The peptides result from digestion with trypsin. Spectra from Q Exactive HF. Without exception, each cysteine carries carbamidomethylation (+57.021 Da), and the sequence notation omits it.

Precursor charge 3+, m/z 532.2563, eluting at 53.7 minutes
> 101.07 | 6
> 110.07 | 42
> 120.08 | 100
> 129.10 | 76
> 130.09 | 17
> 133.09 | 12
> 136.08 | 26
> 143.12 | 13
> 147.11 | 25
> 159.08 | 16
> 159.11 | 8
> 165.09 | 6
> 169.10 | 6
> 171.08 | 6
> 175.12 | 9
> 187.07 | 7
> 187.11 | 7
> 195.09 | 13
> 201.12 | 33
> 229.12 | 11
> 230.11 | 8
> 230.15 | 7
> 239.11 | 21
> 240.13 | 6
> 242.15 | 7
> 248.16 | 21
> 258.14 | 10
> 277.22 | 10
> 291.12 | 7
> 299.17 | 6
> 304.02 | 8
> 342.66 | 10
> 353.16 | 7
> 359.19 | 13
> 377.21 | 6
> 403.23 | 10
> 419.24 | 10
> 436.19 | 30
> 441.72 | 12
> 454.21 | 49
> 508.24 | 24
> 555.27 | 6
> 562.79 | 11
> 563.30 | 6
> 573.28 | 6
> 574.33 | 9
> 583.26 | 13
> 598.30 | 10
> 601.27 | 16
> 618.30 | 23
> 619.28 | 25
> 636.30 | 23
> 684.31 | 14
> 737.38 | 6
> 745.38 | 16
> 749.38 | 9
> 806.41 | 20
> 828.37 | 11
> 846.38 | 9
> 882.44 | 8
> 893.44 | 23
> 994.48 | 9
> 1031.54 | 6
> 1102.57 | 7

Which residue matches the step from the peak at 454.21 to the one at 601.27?
Delta = 147.06; match: phenylalanine (F) (residue mass 147.07).

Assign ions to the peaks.
  147.11 y1 +K
  248.16 y2 +T
  377.21 y3 +E
  508.24 y4 +M
  636.30 y5 +Q
  749.38 y6 +I
  806.41 y7 +G
  893.44 y8 +S
  994.48 y9 +T
  239.11 b2 +HT
  353.16 b3 +N
  454.21 b4 +T
  601.27 b5 +F
  846.38 b8 +TSG
  129.10 y1-H2O
  130.09 y1-NH3
  230.15 y2-H2O
  359.19 y3-H2O
  618.30 y5-H2O
  619.28 y5-NH3
  436.19 b4-H2O
  583.26 b5-H2O
  684.31 b6-H2O
  342.66 b6-H2O 2+
  828.37 b8-H2O
  573.28 a5
  240.13 int SGI-H2O
  242.15 int IQ
  258.14 int SGI
  299.17 int GIQ
  101.07 imm. Q
  110.07 imm. H
  120.08 imm. F

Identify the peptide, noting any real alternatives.
HTNTFTSGIQMETK - 99%